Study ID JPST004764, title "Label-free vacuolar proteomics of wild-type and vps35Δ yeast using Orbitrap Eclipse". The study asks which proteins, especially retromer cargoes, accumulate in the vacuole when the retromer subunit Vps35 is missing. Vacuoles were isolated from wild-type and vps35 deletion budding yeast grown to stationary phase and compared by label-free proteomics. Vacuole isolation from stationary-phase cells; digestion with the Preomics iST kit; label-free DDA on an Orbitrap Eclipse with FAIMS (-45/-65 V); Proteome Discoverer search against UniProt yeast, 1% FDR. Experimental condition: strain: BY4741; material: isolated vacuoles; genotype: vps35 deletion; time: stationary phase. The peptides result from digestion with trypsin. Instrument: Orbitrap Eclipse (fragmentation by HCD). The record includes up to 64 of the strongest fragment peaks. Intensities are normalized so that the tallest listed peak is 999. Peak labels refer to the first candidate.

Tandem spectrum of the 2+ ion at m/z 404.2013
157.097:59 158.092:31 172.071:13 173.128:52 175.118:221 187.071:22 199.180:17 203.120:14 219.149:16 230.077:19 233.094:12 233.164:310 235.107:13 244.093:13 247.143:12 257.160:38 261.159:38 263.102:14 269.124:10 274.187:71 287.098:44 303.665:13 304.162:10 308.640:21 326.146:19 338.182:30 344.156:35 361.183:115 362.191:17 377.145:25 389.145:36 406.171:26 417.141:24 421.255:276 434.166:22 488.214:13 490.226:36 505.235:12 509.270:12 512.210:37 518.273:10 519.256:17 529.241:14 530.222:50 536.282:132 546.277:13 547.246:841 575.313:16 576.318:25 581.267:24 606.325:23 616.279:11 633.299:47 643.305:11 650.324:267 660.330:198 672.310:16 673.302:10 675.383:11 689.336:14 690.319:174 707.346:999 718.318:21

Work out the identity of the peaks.
158.09 y1-NH3, 175.12 y1, 187.07 internal GE, 233.16 a2, 244.09 internal GEG, 261.16 b2, 304.16 y2, 344.16 y3-NH3, 361.18 y3, 490.23 y4, 529.24 y5-H2O, 530.22 y5-NH3, 547.25 y5, 643.31 y6-NH3, 660.33 y6

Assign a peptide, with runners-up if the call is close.
FLGEGER (high)
Probably mixed in: VGNDFVR, 2+, precursor 403.71. Ions: 157.10 b2, 274.19 y2, 421.26 y3, 536.28 y4, 650.32 y5, 707.35 y6